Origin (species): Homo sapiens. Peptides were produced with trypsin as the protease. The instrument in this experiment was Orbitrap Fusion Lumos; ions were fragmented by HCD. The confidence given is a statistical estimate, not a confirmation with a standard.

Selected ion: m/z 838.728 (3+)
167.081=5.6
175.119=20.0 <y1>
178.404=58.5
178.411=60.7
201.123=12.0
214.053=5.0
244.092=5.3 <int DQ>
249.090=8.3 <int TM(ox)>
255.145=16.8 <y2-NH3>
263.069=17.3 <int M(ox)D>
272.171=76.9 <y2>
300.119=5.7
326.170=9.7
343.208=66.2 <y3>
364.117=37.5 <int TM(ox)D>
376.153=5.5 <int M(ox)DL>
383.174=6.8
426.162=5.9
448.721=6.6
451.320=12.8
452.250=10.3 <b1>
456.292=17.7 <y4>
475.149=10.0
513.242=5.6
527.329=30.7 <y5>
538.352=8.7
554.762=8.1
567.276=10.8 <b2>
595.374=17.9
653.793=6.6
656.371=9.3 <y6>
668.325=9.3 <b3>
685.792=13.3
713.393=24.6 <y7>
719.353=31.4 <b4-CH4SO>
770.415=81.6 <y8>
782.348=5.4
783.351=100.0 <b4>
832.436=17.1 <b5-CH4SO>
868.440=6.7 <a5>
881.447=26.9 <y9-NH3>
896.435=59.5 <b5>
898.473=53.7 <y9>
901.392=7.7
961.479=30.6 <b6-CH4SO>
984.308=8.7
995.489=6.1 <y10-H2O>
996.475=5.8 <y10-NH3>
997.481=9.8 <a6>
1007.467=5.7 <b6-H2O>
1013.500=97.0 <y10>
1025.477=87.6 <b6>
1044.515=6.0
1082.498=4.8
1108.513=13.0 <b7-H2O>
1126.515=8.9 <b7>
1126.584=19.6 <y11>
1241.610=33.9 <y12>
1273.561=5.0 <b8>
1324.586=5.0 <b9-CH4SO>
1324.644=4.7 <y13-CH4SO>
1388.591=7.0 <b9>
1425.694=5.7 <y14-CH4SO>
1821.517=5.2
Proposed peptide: (tmtpro)-M(ox)DTDLETM(ox)DLDQGGEALAPR [99%]
Cleavages seen: 19 of 19 | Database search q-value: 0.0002 | Taxon: Homo sapiens | Stretches of unproven order: none